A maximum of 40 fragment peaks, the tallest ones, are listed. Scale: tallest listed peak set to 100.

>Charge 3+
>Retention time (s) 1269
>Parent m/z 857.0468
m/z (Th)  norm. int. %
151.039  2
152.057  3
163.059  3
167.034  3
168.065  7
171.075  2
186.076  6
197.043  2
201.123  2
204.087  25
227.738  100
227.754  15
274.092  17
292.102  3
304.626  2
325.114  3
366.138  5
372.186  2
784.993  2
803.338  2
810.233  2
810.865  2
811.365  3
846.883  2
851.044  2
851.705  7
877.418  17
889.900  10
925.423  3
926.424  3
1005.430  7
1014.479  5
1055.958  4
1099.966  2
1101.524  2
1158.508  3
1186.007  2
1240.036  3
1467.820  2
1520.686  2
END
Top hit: LSGNSTC(cam)ASATSETTSHPTC(cam)GSVTR [high]
Calculated monoisotopic mass: 2568.1180 Da; Precursor mass error: +0.2 ppm; Intensity explained: 19%; Precursor neutral mass: 2568.119 Da; Stretches of unproven order: L1-S2, G3-N4, S9-A10, T11-S16, P18-R25
Annotation: y8 877.418 | y9 1014.479 | y15(2+) 810.865 | y17(2+) 889.900 | y18(2+) 925.423 | y19(2+) 1005.430 | y20(2+) 1055.958 | b2 201.123 | b4 372.186 | precursor-18(3+) 851.044 | y15(2+) isotope 811.365

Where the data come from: The proteins were cleaved with trypsin. The technique used to fragment the peptides was HCD.